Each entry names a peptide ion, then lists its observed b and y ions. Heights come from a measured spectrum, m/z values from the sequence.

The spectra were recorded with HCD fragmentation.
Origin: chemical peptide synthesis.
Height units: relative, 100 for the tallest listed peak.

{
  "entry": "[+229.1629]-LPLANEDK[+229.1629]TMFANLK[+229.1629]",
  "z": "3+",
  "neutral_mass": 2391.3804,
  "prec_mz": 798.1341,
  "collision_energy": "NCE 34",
  "peak_list": {"343.254": [100, "b1"], "1025.574": [82, "y14^2"], "705.931": [52, "y8^2"], "376.276": [22, "y1"], "674.440": [13, "y4"], "821.508": [13, "y5"], "920.506": [13, "y12^2"], "982.541": [13, "b7"], "952.549": [12, "y6"], "603.403": [11, "y3"], "489.360": [10, "y2"], "763.444": [9, "y9^2"], "786.447": [9, "b10^2"], "884.987": [8, "y11^2"], "670.403": [7, "b8^2"], "720.927": [7, "b9^2"], "553.391": [6, "b3"], "624.428": [6, "b4"], "859.981": [6, "b11^2"], "895.500": [5, "b12^2"], "1053.596": [5, "y7"], "827.966": [4, "y10^2"], "440.307": [3, "b2"], "977.048": [3, "y13^2"], "738.471": [2, "b5"], "867.514": [2, "b6"], "1009.063": [2, "b14^2"]}
}

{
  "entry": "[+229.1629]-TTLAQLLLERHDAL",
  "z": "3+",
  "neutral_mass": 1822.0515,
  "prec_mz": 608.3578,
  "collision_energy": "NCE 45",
  "peak_list": {"545.350": [100, "b3"], "616.387": [76, "b4"], "432.266": [66, "b2"], "744.445": [53, "b5"], "853.453": [26, "y7"], "740.369": [18, "y6"], "331.218": [17, "b1"], "966.537": [15, "y8"], "611.326": [10, "y5"], "455.225": [9, "y4"], "857.529": [9, "b6"], "132.102": [5, "y1"], "1079.621": [4, "y9"], "970.613": [2, "b7"], "203.139": [1, "y2"], "1207.679": [1, "y10"]}
}

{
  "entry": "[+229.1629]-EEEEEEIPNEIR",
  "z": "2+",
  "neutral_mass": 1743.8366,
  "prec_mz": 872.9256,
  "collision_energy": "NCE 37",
  "peak_list": {"1004.426": [100, "b6"], "288.203": [86, "y2"], "175.119": [67, "y1"], "628.341": [47, "y5"], "875.383": [42, "b5"], "359.213": [38, "b1"], "741.425": [37, "y6"], "1117.510": [37, "b7"], "488.255": [29, "b2"], "746.341": [29, "b4"], "617.298": [27, "b3"], "870.468": [15, "y7"], "999.511": [14, "y8"], "1128.553": [12, "y9"], "1386.638": [12, "y11"], "1257.596": [11, "y10"], "1570.732": [7, "b11"], "417.246": [6, "y3"], "1457.648": [4, "b10"], "531.289": [3, "y4"], "1328.605": [2, "b9"]}
}